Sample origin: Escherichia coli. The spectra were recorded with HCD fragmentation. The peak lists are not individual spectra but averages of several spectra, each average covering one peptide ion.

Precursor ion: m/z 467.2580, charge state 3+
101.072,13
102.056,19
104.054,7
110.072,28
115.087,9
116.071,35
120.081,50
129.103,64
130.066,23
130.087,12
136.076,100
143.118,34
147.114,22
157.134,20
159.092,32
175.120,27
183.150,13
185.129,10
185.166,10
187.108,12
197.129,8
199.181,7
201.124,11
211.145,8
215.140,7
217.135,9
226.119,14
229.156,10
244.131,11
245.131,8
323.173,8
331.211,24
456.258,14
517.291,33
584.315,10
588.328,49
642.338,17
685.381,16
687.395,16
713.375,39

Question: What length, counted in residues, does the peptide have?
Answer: Residues: 12.

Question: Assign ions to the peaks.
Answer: y1 (175.120), y3 (331.211), y4 (517.291), y5 (588.328), y6 (687.395), b4 (456.258), b5 (642.338), b6 (713.375), a6 (685.381), imm E (102.056), imm W (159.092)

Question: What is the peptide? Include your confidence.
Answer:
1. RLGEWAVAWGVR (99%)

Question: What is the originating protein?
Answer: Uncharacterized protein YbjS (ybjS, P75821), residues 96 to 107.

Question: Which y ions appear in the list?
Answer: y1, y3, y4, y5 and y6.

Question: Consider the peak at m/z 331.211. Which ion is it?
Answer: m/z 331.211 is y3: the last 3 residues (GVR), charge 1+.

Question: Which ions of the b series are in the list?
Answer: b4, b5 and b6.